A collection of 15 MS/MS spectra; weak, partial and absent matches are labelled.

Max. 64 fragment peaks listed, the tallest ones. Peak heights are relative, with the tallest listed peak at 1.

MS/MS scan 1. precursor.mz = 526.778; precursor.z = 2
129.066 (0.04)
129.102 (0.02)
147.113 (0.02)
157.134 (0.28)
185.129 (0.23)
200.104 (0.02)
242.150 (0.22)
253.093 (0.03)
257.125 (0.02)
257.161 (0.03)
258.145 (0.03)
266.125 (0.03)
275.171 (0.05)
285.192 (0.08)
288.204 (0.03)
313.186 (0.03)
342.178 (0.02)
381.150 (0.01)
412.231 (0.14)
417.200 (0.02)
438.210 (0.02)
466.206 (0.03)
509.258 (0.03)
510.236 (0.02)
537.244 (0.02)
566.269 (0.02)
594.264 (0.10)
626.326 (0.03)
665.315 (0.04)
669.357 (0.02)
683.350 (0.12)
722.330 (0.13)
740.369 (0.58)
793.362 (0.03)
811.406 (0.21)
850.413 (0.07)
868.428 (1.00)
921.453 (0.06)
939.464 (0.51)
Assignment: LAGAGGVDHQK
Posterior probability: 99%
Peak assignments: 129.066: int AG, 129.102: y1-18, 147.113: y1, 157.134: a2, 185.129: b2, 200.104: int AGA, 242.150: b3, 253.093: int DH, 257.125: int AGAG, 257.161: y2-18, 258.145: y2-17, 266.125: int HQ, 275.171: y2, 285.192: a4, 313.186: b4, 342.178: y6(2+), 381.150: int DHQ, 412.231: y3, 510.236: y4-17, 626.326: y5, 683.350: y6, 740.369: y7, 811.406: y8, 850.413: y9-18, 868.428: y9, 921.453: y10-18, 939.464: y10

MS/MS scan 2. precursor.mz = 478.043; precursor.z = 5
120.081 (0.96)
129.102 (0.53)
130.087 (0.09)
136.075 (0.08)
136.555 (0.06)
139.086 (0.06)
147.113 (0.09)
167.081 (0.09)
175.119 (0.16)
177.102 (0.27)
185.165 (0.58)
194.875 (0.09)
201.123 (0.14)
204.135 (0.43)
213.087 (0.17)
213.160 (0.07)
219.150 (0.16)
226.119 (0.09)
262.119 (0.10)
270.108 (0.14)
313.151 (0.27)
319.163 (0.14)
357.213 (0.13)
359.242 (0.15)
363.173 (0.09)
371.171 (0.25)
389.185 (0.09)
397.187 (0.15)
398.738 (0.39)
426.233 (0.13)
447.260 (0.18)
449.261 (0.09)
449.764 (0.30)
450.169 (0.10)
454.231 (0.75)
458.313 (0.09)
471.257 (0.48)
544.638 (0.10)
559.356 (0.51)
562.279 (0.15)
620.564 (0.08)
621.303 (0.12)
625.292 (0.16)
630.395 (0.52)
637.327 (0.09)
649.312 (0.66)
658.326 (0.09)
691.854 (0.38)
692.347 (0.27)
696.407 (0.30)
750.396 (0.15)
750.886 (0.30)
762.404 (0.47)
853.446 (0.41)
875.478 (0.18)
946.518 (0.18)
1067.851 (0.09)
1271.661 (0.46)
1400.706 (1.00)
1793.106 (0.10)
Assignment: KLDNPN[Deamidated]GFVETSHAIISDKDGK
Posterior probability: 90%
Peak assignments: 120.081: immonium F, 129.102: y1-18, 130.087: y1-17, 147.113: y1, 201.123: int IS, 204.135: y2, 213.087: int PN[Deamidated], 270.108: int PN[Deamidated]G, 319.163: y3, 357.213: b3, 397.187: int TSHA, 447.260: y4, 454.231: b4-17, 471.257: b4, 562.279: y5, 649.312: y6, 691.854: y13-18(2+), 692.347: y13-17(2+), 750.396: y14(2+), 762.404: y7, 875.478: y8, 946.518: y9, 1271.661: y12, 1400.706: y13

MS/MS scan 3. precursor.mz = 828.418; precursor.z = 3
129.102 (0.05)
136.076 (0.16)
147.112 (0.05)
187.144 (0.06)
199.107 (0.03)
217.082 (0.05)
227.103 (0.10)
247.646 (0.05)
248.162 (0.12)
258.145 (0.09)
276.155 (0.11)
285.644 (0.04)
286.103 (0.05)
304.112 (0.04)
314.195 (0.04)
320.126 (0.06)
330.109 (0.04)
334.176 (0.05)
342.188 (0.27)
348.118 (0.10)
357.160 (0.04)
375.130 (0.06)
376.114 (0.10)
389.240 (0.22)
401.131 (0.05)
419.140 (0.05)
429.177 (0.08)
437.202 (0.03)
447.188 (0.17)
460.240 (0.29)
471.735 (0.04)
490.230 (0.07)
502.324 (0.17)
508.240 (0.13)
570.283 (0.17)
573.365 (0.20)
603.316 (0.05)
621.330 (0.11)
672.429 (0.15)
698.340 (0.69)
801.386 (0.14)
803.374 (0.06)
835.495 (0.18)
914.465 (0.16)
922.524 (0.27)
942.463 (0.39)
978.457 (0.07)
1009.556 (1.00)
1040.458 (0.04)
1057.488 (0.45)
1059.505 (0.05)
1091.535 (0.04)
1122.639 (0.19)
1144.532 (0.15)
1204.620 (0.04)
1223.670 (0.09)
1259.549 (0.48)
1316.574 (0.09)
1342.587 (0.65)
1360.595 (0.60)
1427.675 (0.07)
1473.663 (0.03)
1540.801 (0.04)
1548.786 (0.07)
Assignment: RGQPMQMLDSDTISSYVAIIEK at M+1
Posterior probability: 99%
Peak assignments: 129.102: y1-18, 136.076: immonium Y, 147.112: y1, 217.082: int DT, 258.145: y2-18, 276.155: y2, 285.644: b5(2+), 286.103: int SDT-18, 304.112: int SDT, 314.195: a3, 334.176: int YVA, 342.188: b3, 357.160: int QPM, 389.240: y3, 419.140: int DSDT, 437.202: int SSYV, 447.188: int MLDS, 471.735: b8(2+), 502.324: y4, 570.283: b5, 573.365: y5, 672.429: y6, 698.340: b6, 835.495: y7, 914.465: a8, 922.524: y8, 942.463: b8, 1009.556: y9, 1040.458: b9-17, 1057.488: b9, 1122.639: y10, 1144.532: b10, 1259.549: b11, 1342.587: b12-18, 1360.595: b12

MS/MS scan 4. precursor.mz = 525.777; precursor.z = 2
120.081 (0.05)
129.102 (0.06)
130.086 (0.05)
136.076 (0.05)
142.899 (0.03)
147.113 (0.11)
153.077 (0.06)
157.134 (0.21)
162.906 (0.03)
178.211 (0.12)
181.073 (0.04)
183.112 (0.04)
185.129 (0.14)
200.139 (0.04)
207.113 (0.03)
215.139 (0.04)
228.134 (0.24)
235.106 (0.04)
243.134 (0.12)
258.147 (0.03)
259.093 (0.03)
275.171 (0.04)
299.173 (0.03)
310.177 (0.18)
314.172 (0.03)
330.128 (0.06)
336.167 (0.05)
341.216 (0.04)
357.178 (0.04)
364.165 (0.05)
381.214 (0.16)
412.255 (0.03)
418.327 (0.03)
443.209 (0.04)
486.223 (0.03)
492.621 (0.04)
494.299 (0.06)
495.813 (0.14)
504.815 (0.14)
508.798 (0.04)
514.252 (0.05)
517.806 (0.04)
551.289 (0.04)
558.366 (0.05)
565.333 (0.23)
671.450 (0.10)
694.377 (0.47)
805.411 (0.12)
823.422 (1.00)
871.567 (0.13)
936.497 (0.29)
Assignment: [Carbamyl]-ALEEALAYK
Posterior probability: 80%
Alternatives: another sequence or form (20%)
Peak assignments: 129.102: y1-18, 130.086: y1-17, 136.076: immonium Y, 147.113: y1, 157.134: int AL-28, 185.129: int AL, 200.139: a2, 207.113: int AY-28, 215.139: int LE-28, 228.134: b2, 235.106: int AY, 243.134: int LE, 259.093: int EE, 310.177: y2, 314.172: int EAL, 330.128: int EEA, 357.178: b3, 381.214: y3, 486.223: b4, 494.299: y4, 565.333: y5, 694.377: y6, 805.411: y7-18, 823.422: y7, 936.497: y8

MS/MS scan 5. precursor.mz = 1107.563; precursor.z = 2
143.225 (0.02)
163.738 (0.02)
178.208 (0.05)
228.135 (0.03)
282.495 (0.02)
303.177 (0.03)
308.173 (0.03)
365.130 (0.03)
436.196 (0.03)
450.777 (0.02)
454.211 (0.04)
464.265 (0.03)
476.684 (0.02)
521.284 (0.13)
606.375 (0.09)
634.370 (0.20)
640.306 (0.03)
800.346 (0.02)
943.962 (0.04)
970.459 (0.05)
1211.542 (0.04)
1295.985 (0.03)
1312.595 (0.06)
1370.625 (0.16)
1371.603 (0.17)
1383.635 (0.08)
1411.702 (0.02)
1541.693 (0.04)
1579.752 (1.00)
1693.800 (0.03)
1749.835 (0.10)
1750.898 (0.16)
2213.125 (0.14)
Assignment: LNVHGLPVATSFAMNTQEQR at M+1
Posterior probability: 90%
Peak assignments: 228.135: b2, 303.177: y2, 308.173: int HGL, 464.265: b4, 521.284: b5, 606.375: a6, 634.370: b6, 943.962: y17(2+), 1211.542: y10, 1312.595: y11, 1383.635: y12, 1579.752: y14, 2213.125: parent

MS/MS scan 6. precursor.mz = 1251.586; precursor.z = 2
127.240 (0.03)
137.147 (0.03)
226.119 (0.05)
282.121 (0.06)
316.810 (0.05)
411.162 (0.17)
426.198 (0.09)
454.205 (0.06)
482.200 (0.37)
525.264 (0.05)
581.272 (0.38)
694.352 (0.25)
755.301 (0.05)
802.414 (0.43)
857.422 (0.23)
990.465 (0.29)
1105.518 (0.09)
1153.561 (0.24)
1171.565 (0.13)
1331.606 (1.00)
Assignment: GSHEAVLYNSIPEN[Deamidated]GMPQAEVMK
Posterior probability: 90%
Peak assignments: 226.119: int PQ, 282.121: b3, 411.162: b4, 426.198: int PQAE, 454.205: a5, 482.200: b5, 525.264: int PQAEV, 581.272: b6, 694.352: b7, 802.414: y7, 857.422: b8, 990.465: y9, 1105.518: y10, 1153.561: b11-18, 1171.565: b11, 1331.606: y12

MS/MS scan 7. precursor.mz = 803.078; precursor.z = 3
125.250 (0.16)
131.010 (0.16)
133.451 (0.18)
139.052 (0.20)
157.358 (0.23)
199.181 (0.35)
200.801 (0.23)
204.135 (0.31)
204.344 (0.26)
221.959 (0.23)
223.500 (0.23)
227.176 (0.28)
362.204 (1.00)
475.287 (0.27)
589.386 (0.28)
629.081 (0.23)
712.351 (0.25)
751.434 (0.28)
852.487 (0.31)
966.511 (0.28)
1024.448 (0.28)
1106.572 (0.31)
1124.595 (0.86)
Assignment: ILGC[Carbamidomethyl]NPGPMTLQGTNTYLIGTGK at M+1
Posterior probability: 90%
Peak assignments: 199.181: a2, 204.135: y2, 227.176: b2, 362.204: y4, 475.287: y5, 712.351: b7, 751.434: y7, 852.487: y8, 1024.448: b10-17, 1106.572: y11-18, 1124.595: y11

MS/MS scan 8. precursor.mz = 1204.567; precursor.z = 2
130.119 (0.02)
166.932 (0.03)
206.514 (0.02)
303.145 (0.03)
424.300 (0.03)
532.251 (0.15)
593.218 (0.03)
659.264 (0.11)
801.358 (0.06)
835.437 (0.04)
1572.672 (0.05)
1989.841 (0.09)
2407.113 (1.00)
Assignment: YRPDGPDGEEVEIDFTPPFAR at M+1
Posterior probability: 60%
Alternatives: another sequence or form (40%)
Peak assignments: 303.145: b2-17, 532.251: b4, 801.358: b7, 835.437: y7, 1572.672: b14, 2407.113: parent

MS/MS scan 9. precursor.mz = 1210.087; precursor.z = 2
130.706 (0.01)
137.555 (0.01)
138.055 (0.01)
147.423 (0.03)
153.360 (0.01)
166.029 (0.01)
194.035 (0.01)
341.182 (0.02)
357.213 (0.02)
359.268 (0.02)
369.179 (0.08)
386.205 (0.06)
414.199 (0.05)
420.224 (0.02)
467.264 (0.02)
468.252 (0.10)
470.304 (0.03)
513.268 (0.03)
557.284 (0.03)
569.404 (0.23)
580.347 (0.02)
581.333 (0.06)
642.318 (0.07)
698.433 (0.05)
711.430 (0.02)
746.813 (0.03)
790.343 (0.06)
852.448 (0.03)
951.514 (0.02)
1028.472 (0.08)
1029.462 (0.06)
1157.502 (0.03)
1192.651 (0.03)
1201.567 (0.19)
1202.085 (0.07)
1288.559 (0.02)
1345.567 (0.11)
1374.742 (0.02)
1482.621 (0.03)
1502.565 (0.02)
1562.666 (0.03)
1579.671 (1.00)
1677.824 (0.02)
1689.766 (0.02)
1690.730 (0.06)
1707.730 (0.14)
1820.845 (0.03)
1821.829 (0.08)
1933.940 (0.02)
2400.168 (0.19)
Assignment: QSGIVLLQPHGMEGMGPEHSSAR at M+1
Posterior probability: 99%
Peak assignments: 357.213: int SGIV, 369.179: b4-17, 386.205: b4, 420.224: y4, 467.264: b5-18, 468.252: b5-17, 557.284: y5, 580.347: b6-18, 581.333: b6-17, 711.430: b7, 790.343: y15(2+), 1028.472: y10, 1157.502: y11, 1288.559: y12, 1345.567: y13, 1482.621: y14, 1562.666: y15-17, 1579.671: y15, 1690.730: y16-17, 1707.730: y16, 1820.845: y17

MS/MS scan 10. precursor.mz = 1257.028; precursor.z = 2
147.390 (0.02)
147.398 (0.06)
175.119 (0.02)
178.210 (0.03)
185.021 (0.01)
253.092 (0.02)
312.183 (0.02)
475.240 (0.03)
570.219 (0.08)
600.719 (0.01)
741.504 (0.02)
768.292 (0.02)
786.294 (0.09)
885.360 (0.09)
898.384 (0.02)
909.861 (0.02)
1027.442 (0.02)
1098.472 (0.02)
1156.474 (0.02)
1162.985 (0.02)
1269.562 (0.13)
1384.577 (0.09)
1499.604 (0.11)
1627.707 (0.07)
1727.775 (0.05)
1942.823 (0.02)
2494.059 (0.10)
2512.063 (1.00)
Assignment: STEHDSEVKDDLEEYMEYHR at M+1
Posterior probability: 99%
Peak assignments: 175.119: y1, 312.183: y2, 475.240: y3, 570.219: b5, 768.292: b7-18, 786.294: b7, 885.360: b8, 898.384: y6, 1027.442: y7, 1156.474: y8, 1269.562: y9, 1384.577: y10, 1499.604: y11, 1627.707: y12, 1942.823: y15, 2512.063: parent

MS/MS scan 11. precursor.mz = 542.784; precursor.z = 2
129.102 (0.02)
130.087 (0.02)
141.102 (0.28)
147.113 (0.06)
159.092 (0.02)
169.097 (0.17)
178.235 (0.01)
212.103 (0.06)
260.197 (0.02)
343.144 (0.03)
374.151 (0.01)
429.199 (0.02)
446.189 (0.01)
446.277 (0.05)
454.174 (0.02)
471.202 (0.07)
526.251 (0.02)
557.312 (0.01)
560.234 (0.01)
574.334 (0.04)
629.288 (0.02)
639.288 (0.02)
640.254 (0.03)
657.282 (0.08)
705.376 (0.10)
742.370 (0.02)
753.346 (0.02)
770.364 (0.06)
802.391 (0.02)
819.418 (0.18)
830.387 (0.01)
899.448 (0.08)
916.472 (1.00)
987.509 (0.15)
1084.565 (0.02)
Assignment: PAPNMQWLK
Posterior probability: 99%
Peak assignments: 129.102: y1-18, 130.087: y1-17, 141.102: a2, 147.113: y1, 159.092: immonium W, 169.097: b2, 212.103: int PN, 260.197: y2, 343.144: int PNM, 374.151: int NMQ, 446.189: int MQW, 446.277: y3, 471.202: int PNMQ, 557.312: y4-17, 574.334: y4, 639.288: b6, 657.282: int PNMQW, 705.376: y5, 770.364: int PNMQWL, 802.391: y6-17, 819.418: y6, 899.448: y7-17, 916.472: y7, 987.509: y8, 1084.565: parent

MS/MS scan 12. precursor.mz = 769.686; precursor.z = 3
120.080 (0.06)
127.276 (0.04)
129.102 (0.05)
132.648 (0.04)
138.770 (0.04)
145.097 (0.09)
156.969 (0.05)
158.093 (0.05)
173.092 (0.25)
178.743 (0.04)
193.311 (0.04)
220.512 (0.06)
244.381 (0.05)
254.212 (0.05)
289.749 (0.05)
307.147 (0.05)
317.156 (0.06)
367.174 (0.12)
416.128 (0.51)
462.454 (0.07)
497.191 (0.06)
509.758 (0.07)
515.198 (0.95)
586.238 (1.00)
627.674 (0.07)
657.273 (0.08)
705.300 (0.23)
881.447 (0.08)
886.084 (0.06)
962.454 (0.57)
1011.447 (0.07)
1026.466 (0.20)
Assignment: TALPHDVFHMMPEDVTYM[Oxidation]R at M+1
Posterior probability: 55%
Alternatives: another sequence or form (45%)
Peak assignments: 120.080: immonium F, 145.097: a2, 158.093: y1-17, 173.092: b2, 509.758: b9(2+), 881.447: b8, 962.454: y8-64, 1026.466: y8

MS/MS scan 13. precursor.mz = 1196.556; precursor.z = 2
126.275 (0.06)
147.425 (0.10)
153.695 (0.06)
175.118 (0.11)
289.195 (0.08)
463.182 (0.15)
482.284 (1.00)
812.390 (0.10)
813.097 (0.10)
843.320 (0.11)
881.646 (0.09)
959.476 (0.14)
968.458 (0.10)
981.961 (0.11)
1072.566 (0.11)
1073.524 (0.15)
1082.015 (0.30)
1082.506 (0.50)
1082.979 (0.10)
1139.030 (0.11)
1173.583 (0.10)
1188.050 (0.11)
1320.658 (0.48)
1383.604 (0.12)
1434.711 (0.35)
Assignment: DLPSYDEHNFTLFNTDHGIR at M+1
Posterior probability: 90%
Peak assignments: 175.118: y1, 463.182: int PSYD, 482.284: y4, 812.390: y7, 959.476: y8, 1072.566: y9, 1082.015: y18(2+), 1173.583: y10, 1320.658: y11, 1434.711: y12

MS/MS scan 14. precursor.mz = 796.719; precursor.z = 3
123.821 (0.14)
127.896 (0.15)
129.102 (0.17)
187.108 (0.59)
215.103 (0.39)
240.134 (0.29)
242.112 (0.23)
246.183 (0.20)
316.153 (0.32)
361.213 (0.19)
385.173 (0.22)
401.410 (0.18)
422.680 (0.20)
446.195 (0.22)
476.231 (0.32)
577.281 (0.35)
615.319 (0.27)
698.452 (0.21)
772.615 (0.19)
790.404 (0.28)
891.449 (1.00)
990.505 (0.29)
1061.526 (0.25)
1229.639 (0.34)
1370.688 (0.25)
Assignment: DVTSAADVDTPSPAAVTNVTN[Deamidated]DVK
Posterior probability: 90%
Peak assignments: 129.102: y1-18, 187.108: a2, 215.103: b2, 240.134: int PAA, 246.183: y2, 316.153: b3, 361.213: y3, 385.173: b4-18, 476.231: y4, 577.281: y5, 615.319: y12(2+), 790.404: y7, 891.449: y8, 990.505: y9, 1061.526: y10, 1229.639: y12

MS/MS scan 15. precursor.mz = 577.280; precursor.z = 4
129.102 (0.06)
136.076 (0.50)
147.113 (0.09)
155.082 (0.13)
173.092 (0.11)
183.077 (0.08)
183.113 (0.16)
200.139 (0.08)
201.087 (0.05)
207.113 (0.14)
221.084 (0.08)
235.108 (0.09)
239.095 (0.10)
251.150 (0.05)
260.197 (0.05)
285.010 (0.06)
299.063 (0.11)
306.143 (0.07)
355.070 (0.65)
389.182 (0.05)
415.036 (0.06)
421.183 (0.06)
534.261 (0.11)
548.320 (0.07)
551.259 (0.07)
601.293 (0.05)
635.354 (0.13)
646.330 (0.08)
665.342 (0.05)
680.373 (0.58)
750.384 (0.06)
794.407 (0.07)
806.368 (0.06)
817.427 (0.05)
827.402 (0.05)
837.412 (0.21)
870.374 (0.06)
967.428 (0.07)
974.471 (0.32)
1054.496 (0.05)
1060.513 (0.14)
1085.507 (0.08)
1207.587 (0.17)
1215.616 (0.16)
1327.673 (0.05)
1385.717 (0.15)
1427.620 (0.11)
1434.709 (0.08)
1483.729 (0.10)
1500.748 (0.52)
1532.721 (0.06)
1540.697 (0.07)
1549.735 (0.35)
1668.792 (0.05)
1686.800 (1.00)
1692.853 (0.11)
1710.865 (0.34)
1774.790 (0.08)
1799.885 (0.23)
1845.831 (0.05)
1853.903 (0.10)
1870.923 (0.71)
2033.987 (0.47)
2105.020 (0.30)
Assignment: EAAYALHDNLFNEHPEGHIK at M+1
Posterior probability: 99%
Peak assignments: 129.102: y1-18, 136.076: immonium Y, 147.113: y1, 173.092: a2, 183.077: b2-18, 201.087: b2, 207.113: int AY-28, 235.108: int AY, 251.150: int LH, 260.197: y2, 306.143: int AAY, 421.183: int HPEG, 601.293: b6-18, 680.373: y6, 817.427: y7, 967.428: b9-18, 1060.513: y9, 1207.587: y10, 1434.709: y12, 1532.721: y13-17, 1549.735: y13, 1668.792: y14-18, 1686.800: y14, 1799.885: y15, 1853.903: y16-17, 1870.923: y16, 2033.987: y17, 2105.020: y18

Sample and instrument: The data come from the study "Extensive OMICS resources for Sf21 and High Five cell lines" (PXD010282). The study's record names Spodoptera frugiperda and Trichoplusia ni. Cleaved with trypsin. Processing: isotope clusters collapsed and converted to charge 1; other peaks left as measured.